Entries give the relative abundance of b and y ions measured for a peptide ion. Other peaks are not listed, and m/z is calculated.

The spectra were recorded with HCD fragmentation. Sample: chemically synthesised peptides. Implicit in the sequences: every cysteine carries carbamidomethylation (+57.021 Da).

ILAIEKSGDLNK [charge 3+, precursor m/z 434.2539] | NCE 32
147.113	35	y1
227.175	52	b2
245.137	1	y4(2+)
261.156	36	y2
298.213	13	b3
374.240	34	y3
381.211	17	y7(2+)
445.733	18	y8(2+)
489.267	7	y4
502.275	41	y9(2+)
537.793	88	y10(2+)
546.288	28	y5
594.335	31	y11(2+)
633.320	100	y6
761.415	71	y7
890.458	79	y8
927.515	4	b9
1003.542	15	y9
1074.579	6	y10

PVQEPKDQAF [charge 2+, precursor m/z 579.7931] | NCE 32
166.086	48	y1
197.128	60	b2
237.123	15	y2
325.187	43	b3
454.230	36	b4
481.733	6	y8(2+)
497.254	6	b9(2+)
608.304	6	y5
679.377	6	b6
705.357	100	y6
794.404	6	b7
834.399	18	y7
962.458	24	y8
993.500	15	b9
1061.526	10	y9

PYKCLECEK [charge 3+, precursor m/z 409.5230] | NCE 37
147.113	63	y1
195.113	13	b3(2+)
261.123	32	b2
276.155	27	y2
389.218	12	b3
436.186	100	y3
483.723	11	y7(2+)
549.249	15	b4
565.229	51	y4
678.313	38	y5
838.343	78	y6
966.438	8	y7

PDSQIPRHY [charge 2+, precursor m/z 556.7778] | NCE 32
182.081	36	y1
213.087	28	b2
300.119	12	b3
319.140	6	y2
397.711	2	b7(2+)
428.178	31	b4
450.738	11	y7(2+)
466.241	16	b8(2+)
475.241	21	y3
508.251	5	y8(2+)
541.262	11	b5
572.294	100	y4
685.378	22	y5
794.416	3	b7
813.437	13	y6
900.469	35	y7
931.474	3	b8
1015.496	29	y8

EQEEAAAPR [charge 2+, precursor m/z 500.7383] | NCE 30
175.119	12	y1
243.145	3	y5(2+)
258.108	19	b2
272.172	53	y2
343.209	63	y3
387.151	2	b3
414.246	93	y4
485.283	96	y5
614.326	67	y6
743.368	100	y7